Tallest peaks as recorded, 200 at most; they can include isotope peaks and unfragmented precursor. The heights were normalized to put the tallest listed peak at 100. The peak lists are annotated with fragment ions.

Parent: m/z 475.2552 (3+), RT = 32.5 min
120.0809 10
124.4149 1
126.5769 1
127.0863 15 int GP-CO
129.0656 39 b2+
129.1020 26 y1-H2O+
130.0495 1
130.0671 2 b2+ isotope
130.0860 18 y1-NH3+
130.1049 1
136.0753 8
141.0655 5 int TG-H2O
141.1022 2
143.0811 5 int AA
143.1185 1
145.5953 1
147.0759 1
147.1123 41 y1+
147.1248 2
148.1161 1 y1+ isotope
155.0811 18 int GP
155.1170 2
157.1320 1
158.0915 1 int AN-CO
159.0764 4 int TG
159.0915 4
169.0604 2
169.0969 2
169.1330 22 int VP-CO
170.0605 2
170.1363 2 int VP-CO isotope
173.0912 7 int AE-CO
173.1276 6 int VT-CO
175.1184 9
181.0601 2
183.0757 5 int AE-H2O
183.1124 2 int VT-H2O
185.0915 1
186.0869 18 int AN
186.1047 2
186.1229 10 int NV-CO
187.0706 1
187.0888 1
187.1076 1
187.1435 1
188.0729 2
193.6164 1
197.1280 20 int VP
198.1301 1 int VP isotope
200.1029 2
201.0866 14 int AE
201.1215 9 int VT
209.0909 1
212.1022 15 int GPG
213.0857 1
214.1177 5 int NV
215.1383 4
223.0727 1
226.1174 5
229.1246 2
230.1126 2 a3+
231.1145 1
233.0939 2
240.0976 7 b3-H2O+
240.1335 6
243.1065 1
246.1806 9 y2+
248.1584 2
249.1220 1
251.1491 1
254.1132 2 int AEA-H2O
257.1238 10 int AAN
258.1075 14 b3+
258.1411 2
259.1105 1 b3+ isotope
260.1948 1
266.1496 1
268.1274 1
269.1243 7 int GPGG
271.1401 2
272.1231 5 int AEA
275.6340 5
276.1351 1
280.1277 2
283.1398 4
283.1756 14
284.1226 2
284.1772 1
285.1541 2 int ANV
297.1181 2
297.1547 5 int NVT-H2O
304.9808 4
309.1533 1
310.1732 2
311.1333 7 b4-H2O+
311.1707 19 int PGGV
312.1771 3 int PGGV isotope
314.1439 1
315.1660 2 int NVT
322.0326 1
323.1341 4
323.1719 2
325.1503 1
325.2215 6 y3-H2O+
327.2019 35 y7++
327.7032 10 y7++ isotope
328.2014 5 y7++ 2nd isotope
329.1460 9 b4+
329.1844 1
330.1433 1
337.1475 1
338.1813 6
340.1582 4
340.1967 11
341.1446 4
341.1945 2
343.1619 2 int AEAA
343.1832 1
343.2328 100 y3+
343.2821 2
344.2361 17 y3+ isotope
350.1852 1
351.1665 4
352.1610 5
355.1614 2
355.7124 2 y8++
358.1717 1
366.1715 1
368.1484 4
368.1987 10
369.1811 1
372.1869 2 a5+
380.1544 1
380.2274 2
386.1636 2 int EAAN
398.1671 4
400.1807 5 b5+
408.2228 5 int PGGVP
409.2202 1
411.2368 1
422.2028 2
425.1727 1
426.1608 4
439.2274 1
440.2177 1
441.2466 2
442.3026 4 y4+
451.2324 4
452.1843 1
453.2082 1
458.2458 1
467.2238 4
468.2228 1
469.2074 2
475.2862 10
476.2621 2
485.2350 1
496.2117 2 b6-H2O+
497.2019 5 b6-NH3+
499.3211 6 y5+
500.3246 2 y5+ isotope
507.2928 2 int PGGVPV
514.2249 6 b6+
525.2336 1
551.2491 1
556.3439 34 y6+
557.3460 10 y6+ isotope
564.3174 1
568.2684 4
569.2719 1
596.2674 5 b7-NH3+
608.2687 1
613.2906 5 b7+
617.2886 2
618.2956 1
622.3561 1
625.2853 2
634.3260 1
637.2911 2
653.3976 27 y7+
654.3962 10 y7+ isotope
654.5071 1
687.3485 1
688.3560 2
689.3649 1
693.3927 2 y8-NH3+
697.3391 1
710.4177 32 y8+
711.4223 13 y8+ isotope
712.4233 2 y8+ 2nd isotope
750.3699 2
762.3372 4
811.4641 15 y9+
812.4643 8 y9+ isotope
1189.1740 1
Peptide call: GAEAANVTGPGGVPVK
Assignment confidence: confident
Lower-ranked matches: nothing close
Mods: none
Precursor mass error: -2.0 ppm
Intensity explained: 73%
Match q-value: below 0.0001
From protein: Y box protein 2 (Ybx2, B2RUF0)
Position in protein: 155-170
Neutral mass: 1422.744 Da
Residues whose order the peaks leave open: G1-A2

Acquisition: Species sampled: Mus musculus. Recorded for this sample: material: male germ cells; time: round spermatids; fraction: fraction 1. The protease used was trypsin. Recorded with HCD fragmentation (instrument: Q Exactive HF).